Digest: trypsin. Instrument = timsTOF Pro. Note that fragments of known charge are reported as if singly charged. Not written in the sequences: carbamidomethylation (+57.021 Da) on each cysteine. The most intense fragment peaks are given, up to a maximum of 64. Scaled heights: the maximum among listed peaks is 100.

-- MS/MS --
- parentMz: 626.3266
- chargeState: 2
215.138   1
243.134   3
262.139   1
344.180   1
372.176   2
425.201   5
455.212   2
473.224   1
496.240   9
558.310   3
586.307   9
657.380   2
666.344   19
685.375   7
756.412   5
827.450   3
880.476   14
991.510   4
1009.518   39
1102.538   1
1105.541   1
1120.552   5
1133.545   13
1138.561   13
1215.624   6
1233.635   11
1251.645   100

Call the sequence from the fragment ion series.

Given a precursor m/z of 626.3266 and a charge of 2+, the neutral mass equals 1250.639 Da.

From the C-terminus, the y series, with water plus one proton (19.018) as its origin:
y2 262.139: +243.121 = a gap that may be D + K, or R + S (this step gives no order)
y3 425.201: +163.062 = Y
y4 496.240: +71.039 = A
y6 666.344: +170.104 = a gap that may be A + V, or G + L/I (this step gives no order)
y ion 880.476: +214.132 = a gap that may be L/I + T (this step gives no order)
y ion 1009.518: +129.042 = E
y ion 1138.561: +129.043 = E
Mass difference, last y ion to MH+: 113.08 = L/I

Reading from the N-terminal end, the b series starts at a proton (1.007):
b2 243.134: +242.127 = a gap that may be E + L/I, or K + N (this step gives no order)
b3 372.176: +129.042 = E
b ion 586.307: +214.131 = a gap that may be L/I + T (this step gives no order)
b ion 685.375: +99.068 = V
b ion 756.412: +71.037 = A
b ion 827.450: +71.038 = A
b ion 1105.541: +278.091 = a gap that may be D + Y, or F + M, or M + M(+15.99) (this step gives no order)
Mass difference, last b ion to MH+ minus H2O: 128.09 = K

Between the cleavages of b 1105.541 and y 262.139, by the precursor mass: 115.03 = D

From these steps alone: LEE[214.131 Da]VAAYDK. Read L as L or I.

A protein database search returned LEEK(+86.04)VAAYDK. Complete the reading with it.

214.131 = K(+86.04) (calculated 214.132)
The whole peptide comes to 1250.639 Da, against 1250.639 measured.

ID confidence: 90%
Peak identities: 215.138 = a2; 243.134 = b2; 262.139 = y2; 344.180 = a3; 372.176 = b3; 425.201 = y3; 455.212 = internal EEK(+86.04)-H2O; 473.224 = internal EEK(+86.04); 496.240 = y4; 558.310 = a4; 586.307 = b4; 657.380 = a5; 666.344 = y6; 685.375 = b5; 756.412 = b6; 827.450 = b7; 880.476 = y7; 991.510 = y8-H2O; 1009.518 = y8; 1105.541 = b9; 1120.552 = y9-H2O; 1138.561 = y9; 1251.645 = prec